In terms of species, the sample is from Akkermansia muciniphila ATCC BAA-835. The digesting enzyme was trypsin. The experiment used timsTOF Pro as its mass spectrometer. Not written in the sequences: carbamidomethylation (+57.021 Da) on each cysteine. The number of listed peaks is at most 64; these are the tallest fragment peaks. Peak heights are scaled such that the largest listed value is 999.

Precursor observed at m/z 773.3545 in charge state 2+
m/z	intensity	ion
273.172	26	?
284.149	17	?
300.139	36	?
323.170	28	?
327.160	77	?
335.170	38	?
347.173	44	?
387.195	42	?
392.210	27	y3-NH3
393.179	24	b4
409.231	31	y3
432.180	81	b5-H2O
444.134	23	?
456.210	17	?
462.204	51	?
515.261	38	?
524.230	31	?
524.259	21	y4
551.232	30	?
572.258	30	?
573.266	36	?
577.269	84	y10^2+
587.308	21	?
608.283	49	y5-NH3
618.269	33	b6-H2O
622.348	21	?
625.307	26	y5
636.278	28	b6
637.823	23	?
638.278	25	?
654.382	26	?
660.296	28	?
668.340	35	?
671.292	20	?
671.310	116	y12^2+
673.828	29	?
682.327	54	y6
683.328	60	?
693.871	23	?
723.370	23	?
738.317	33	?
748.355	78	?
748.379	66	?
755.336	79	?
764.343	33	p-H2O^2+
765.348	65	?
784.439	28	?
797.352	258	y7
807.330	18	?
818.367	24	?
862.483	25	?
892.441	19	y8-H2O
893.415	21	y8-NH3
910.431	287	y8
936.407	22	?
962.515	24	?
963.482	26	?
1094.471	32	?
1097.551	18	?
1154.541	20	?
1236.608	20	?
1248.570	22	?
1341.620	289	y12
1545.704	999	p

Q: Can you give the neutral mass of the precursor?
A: Mass (neutral) 1544.694 Da, computed as (m/z − 1.00728) × 2.

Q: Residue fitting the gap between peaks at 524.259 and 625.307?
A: The step is 101.048; threonine (T) has residue mass 101.048 and matches it.

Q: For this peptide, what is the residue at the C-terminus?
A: Arginine, i.e. R.

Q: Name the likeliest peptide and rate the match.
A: GFSTGWLDGTDHPR [high]

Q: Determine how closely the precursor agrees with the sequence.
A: Against the calculated m/z of 773.3577, the error is -4.1 ppm.

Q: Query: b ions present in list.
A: b4 and b6.

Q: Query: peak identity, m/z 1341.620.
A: The peak at m/z 1341.620 is assigned to y12, which represents the last 12 residues (STGWLDGTDHPR), charge 1+.